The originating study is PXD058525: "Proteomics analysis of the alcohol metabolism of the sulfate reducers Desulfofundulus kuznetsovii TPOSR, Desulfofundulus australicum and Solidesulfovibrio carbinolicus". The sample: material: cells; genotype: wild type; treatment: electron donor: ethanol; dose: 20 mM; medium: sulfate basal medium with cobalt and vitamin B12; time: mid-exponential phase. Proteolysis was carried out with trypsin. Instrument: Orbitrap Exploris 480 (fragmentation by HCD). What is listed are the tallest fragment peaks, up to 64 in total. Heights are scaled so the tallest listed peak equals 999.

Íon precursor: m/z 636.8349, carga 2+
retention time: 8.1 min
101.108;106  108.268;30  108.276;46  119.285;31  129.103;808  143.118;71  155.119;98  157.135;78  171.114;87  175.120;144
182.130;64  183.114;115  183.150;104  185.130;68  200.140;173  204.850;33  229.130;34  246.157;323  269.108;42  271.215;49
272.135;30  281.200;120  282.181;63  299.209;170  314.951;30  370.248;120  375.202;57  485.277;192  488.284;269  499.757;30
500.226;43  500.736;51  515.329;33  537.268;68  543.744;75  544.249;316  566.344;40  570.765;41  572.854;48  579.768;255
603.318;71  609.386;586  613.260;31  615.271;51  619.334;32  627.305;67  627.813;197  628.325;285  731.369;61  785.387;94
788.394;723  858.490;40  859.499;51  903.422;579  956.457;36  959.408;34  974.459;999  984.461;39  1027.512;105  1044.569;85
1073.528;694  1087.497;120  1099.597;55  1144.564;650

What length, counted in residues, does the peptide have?
12 amino acid residues.

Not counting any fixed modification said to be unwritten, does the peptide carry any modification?
Yes, modified as follows: deamidation on N5.

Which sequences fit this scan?
KAVAN[Deamidated]GQDIEAR
Est. probability: 0.99

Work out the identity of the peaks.
101.11 [a1], 143.12 [int. AV-CO], 171.11 [int. AV], 175.12 [y1], 182.13 [b2-H2O], 183.11 [b2-NH3], 200.14 [b2], 229.13 [y2-NH3], 246.16 [y2], 271.22 [a3], 281.20 [b3-H2O], 282.18 [b3-NH3], 299.21 [b3], 370.25 [b4], 375.20 [y3], 485.28 [b5], 488.28 [y4], 537.27 [y10++], 603.32 [y5], 628.33 [p-NH3++], 731.37 [y6], 785.39 [b8], 788.39 [y7], 903.42 [y8], 956.46 [y9-H2O], 974.46 [y9], 1027.51 [b10], 1073.53 [y10], 1144.56 [y11]

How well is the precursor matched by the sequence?
From the calculated m/z, 636.8308, an error of +6.5 ppm follows.

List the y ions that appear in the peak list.
y1, y2, y3, y4, y5, y6, y7, y8, y9, y10 and y11.

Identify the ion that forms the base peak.
m/z 974.459 is due to y9, that is, the last 9 residues (ANGQDIEAR), charge 1+.

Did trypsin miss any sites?
Total missed: 1 (after K1).